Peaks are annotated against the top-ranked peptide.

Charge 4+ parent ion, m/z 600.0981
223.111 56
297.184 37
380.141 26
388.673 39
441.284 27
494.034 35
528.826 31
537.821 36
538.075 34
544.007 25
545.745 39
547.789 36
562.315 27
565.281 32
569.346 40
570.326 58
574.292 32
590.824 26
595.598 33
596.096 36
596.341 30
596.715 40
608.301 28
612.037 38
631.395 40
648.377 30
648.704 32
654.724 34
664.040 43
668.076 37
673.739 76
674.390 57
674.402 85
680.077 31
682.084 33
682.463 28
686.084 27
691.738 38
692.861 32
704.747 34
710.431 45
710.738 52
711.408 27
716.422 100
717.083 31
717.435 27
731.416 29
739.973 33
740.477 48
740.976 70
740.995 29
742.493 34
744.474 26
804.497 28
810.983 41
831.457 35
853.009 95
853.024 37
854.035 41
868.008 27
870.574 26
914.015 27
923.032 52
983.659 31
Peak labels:
  223.111 a2
  595.598 precursor-H2O++++
  608.301 b11++
  673.739 y19+++
  716.422 y20+++
  739.973 y14++
  740.477 y14++ isotope
  740.976 y14++ 2nd isotope
  742.493 y7
  804.497 y15++
  853.024 y16++
  870.574 y8
  983.659 y9
Peptide call: SYQEGKPEPAKQALKKSKLPLG
Estimated confidence: fairly high
Modified residues: none
Theoretical neutral mass: 2396.3427 Da
Matched intensity: 24%
Cleavages seen: 9 of 21
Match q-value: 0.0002
Protein match: Succinate dehydrogenase assembly factor 4, mitochondrial (Sdhaf4, Q8BTE0)
Protein's organism: Mus musculus
Precursor neutral mass: 2396.363 Da
Residues the ladder does not order: S1-Y2, E4-K6, P9-K11, Q12-A13, K16-G22

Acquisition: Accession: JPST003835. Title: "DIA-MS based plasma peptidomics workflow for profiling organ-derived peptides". Species sampled: Mus musculus. Sample conditions: material: liver; extract: endogenous peptide extract. The peptides under study were measured in the absence of a protease digestion step. Spectra from timsTOF HT.